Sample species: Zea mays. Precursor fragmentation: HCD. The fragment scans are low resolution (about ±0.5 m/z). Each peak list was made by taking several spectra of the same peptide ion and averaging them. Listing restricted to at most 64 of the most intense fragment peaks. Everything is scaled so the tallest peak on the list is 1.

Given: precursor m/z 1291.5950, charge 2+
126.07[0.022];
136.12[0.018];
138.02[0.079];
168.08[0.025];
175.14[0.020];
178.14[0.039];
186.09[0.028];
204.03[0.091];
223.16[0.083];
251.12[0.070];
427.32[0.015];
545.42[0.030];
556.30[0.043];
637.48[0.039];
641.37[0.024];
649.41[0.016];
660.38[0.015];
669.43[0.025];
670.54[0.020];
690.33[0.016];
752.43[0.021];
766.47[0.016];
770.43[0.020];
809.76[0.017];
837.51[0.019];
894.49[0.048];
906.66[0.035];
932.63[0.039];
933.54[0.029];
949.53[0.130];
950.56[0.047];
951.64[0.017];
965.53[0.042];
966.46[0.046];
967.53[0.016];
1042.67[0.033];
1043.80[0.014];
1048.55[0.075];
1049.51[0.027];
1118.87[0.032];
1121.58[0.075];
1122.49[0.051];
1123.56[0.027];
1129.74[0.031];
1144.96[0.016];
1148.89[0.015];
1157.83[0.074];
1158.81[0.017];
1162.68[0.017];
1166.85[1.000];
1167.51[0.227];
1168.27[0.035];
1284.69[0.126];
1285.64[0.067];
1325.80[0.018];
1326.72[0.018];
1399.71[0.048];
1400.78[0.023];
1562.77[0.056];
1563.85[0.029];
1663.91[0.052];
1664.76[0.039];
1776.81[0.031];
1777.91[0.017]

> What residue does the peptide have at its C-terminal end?
Residue: arginine (R).

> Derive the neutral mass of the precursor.
A neutral mass of 2581.175 Da follows from (m/z − 1.00728) × 2.

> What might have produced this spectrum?
HIPPMTELTYDYGVAGAESSGSGSR - near certain

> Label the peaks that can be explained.
136.12,imm(Y)
175.14,y1
223.16,a2
251.12,b2
427.32,b4-H2O
637.48,y7
766.47,y8
837.51,y9
894.49,y10
965.53,y11
1121.58,y13
1122.49,y13 M+1
1166.85,y23++
1284.69,y14
1285.64,y14 M+1
1399.71,y15
1400.78,y15 M+1
1562.77,y16
1563.85,y16 M+1
1663.91,y17
1664.76,y17 M+1
1776.81,y18
1777.91,y18 M+1

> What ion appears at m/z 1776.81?
m/z: 1776.81 | Ion: y18 | Description: the last 18 residues (LTYDYGVAGAESSGSGSR), charge 1+

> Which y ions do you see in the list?
y1, y7, y8, y9, y10, y11, y13, y14, y15, y16, y17, y18 and y23.

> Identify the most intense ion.
The annotation at m/z 1166.85 is y23++, which stands for the last 23 residues (PPMTELTYDYGVAGAESSGSGSR), charge 2+.